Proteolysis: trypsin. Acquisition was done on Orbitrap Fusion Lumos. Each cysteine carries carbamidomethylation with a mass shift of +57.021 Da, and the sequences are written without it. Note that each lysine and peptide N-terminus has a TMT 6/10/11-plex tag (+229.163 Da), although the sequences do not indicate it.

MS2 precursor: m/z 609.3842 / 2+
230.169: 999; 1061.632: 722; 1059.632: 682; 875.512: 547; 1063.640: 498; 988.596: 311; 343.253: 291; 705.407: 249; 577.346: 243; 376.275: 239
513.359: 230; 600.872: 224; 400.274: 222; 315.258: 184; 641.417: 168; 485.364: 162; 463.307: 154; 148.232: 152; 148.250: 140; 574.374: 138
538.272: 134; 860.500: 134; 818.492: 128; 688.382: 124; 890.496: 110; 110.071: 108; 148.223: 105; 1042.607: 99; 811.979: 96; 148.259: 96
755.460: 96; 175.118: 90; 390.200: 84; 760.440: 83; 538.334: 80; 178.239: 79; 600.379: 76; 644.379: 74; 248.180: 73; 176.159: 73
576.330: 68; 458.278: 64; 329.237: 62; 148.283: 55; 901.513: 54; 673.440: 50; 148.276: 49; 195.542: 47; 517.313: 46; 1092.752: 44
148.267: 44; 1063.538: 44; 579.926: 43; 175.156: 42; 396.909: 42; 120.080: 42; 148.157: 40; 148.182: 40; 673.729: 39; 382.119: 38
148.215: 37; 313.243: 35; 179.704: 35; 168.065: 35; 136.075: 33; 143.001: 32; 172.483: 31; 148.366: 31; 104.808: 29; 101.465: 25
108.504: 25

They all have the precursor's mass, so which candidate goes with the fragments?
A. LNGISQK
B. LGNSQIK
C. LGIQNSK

Option C: LGIQNSK.

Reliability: 99%
Explained peaks: whole tag 230.169; a1 315.258; b1 343.253; y1 376.275; b2 400.274; y2 463.307; a3 485.364; b3 513.359; y3 577.346; precursor-H2O++ 600.379; precursor-NH3++ 600.872; b4 641.417; y4-NH3 688.382; y4 705.407; b5 755.460; y5 818.492; y6 875.512